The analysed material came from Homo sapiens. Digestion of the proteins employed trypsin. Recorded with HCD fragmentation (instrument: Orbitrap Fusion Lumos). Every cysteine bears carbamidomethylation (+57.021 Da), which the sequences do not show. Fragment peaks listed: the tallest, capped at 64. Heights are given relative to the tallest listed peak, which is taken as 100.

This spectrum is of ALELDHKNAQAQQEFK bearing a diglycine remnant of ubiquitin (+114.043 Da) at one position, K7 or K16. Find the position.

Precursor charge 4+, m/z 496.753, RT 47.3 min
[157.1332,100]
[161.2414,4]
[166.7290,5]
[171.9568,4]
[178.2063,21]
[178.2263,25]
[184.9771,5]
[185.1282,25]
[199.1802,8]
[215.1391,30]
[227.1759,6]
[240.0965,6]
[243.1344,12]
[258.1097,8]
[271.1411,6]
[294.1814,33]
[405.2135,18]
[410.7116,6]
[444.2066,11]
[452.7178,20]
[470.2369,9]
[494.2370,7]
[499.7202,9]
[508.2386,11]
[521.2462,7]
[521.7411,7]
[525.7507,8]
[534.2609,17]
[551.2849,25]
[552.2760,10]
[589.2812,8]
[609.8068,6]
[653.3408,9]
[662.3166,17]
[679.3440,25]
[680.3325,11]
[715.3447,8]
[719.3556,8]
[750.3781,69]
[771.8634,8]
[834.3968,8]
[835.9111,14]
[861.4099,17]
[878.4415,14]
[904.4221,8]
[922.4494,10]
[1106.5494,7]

Modified at K7: ALELDHK(gg)NAQAQQEFK. y2 at 294.1814, y4 at 551.2849 and y6 at 750.3781 can be explained by K7 but not by K16.

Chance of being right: 99%
Peak annotations: a2 (157.1332), y6 (750.3781), y2 (294.1814), int. LE-CO (215.1391), b6 (679.3440), y4 (551.2849), b2 (185.1282), y3-H2O (405.2135), y5-NH3 (662.3166), y4-NH3 (534.2609), y7-NH3 (861.4099), y7 (878.4415), y13++ (835.9111), int. LE (243.1344), b11++ (653.3408), int. QE (258.1097), b9 (1106.5494), int. QE-H2O (240.0965), int. AQA (271.1411)